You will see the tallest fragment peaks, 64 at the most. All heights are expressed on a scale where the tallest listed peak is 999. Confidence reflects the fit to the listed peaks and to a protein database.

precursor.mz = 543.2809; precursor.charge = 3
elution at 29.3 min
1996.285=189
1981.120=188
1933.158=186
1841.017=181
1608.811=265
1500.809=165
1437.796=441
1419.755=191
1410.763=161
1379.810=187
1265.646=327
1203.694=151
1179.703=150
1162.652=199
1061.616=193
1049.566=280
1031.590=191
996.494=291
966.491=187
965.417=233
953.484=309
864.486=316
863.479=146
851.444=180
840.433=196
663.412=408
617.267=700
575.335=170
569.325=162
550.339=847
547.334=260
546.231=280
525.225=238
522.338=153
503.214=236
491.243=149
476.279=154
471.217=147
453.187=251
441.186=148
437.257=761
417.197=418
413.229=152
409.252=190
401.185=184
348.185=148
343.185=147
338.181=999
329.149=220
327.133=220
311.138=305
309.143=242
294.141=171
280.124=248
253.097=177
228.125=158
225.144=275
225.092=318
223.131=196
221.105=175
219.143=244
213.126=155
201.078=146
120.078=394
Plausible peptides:
- SHLVIINSFAEHNF - 99%
Calculated mass: 1626.8154 Da | Precursor error: +3.3 ppm | Matched intensity: 40% | Bonds covered: 10 of 13 | Taxon: Homo sapiens | Observed mass: 1626.821 Da | Stretches of unproven order: S1-H2, N7-S8, N13-F14
Fragment matches: 280.124: y2, 417.197: y3, 546.231: y4, 617.267: y5, 309.143: y5²⁺, 965.417: y8, 225.092: b2, 338.181: b3, 437.257: b4, 550.339: b5, 663.412: b6, 864.486: b8, 409.252: a4, 522.338: a5, 120.078: immonium F

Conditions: organism=Homo sapiens. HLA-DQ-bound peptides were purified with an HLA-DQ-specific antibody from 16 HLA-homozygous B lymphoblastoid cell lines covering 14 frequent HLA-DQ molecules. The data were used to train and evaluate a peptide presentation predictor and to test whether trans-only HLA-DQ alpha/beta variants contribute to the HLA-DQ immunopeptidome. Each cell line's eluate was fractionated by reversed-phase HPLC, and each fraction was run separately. The sample: run type: fraction series; strain: IHW09043; material: HLA-homozygous B lymphoblastoid cells; medium: RPMI with 15% fetal bovine serum and sodium pyruvate; extract: HLA-DQ-bound peptides (SPVL3 antibody affinity eluate); fraction: RP-HPLC fraction 23. Take into account that no protease digestion was applied to these peptides. Tandem mass spectra were obtained on TripleTOF 5600.